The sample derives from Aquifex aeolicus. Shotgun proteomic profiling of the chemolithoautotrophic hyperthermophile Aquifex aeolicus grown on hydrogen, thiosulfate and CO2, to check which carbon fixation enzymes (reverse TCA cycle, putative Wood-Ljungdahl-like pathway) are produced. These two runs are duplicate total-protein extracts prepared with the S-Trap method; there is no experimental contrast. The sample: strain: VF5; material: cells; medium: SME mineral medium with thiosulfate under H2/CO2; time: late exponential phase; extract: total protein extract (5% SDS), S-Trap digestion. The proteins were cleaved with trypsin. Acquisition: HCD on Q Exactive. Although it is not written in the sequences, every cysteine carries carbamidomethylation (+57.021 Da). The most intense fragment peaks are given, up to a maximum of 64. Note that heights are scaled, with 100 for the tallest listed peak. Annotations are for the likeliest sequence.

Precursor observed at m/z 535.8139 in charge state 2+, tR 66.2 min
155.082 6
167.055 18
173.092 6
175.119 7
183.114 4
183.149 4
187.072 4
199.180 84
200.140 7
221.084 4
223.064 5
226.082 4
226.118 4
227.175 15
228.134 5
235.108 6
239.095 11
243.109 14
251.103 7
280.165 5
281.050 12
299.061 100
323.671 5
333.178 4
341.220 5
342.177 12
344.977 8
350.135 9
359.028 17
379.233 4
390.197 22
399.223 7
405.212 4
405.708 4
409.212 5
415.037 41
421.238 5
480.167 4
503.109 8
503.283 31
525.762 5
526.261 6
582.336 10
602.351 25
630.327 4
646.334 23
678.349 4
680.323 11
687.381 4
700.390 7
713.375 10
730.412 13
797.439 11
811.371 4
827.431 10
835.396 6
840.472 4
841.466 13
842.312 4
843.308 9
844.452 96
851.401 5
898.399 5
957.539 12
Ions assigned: y3+ +GEK at 333.18, y4+ +G at 390.20, y5+ +L at 503.28, y6+ +V at 602.35, y7+ +Q at 730.41, y8+ +N at 844.45, y9+ +I at 957.54, b2+ +LI at 227.18, b3+ +N at 341.22, y7-NH3+ at 713.38, y8-NH3+ at 827.43, a2+ at 199.18, int LGG at 228.13, int NQV at 342.18
Proposed sequence: LINQVLGGEK - 99%
Modifications: none
Monoisotopic mass: 1069.6132 Da
Mass error: +0.1 ppm
Matched intensity: 41%
Cleavages seen: 7 of 9
From protein: Chaperone protein ClpB (clpB, O67588)
Organism: Aquifex aeolicus
Measured neutral mass: 1069.613 Da
Order not fixed by the main ion series: G8-K10